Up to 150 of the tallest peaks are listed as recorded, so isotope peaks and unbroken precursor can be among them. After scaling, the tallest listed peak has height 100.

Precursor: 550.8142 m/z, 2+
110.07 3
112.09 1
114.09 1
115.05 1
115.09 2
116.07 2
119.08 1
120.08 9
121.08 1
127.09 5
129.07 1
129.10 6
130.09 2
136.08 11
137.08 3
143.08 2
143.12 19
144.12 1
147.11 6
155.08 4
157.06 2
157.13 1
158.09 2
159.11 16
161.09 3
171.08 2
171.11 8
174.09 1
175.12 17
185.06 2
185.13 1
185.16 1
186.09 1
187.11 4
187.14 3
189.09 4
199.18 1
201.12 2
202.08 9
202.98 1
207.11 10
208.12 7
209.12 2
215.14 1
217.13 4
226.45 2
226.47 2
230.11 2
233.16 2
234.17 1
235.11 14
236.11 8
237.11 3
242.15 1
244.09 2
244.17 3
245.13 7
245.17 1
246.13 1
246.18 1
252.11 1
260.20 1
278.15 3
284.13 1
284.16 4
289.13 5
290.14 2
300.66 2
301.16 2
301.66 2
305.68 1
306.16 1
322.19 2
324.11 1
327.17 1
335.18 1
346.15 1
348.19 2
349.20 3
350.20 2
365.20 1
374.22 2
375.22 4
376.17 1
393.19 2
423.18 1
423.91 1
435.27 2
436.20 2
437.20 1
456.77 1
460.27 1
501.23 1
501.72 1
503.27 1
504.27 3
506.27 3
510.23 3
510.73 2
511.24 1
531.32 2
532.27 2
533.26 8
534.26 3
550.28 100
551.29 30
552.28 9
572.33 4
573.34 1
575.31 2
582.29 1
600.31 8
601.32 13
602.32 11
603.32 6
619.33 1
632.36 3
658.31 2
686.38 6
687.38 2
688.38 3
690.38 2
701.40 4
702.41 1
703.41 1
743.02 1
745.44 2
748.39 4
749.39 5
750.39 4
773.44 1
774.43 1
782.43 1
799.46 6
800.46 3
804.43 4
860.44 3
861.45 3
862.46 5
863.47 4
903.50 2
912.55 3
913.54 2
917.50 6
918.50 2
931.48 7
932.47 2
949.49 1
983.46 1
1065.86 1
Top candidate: STLLNHLFR 99%
Modified residues: none | Monoisotopic mass: 1099.6138 Da | Share of listed intensity explained: 13% | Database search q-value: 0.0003 | Residues whose order the peaks leave open: S1-T2
Annotated peaks: 110.07 imm H; 112.09 imm R-NH3; 120.08 imm F; 121.08 imm F iso1; 158.09 y1-NH3+; 161.09 a2+; 171.08 b2-H2O+; 175.12 y1+; 189.09 b2+; 278.15 y4-NH3++; 284.16 b3-H2O+; 322.19 y2+; 435.27 y3+; 572.33 y4+; 573.34 y4+ iso1; 686.38 y5+; 687.38 y5+ iso1; 782.43 y6-NH3+; 799.46 y6+; 800.46 y6+ iso1; 912.55 y7+; 913.54 y7+ iso1
Probably co-isolated: GIAGDLAEEVK [z=2] - 147.11 y1+; 171.11 b2+; 242.15 b3+; 246.18 y2+; 504.27 y4+; 575.31 y5+; 860.44 y8+; 931.48 y9+

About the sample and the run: Digestion enzyme: trypsin. The method of fragmentation was HCD.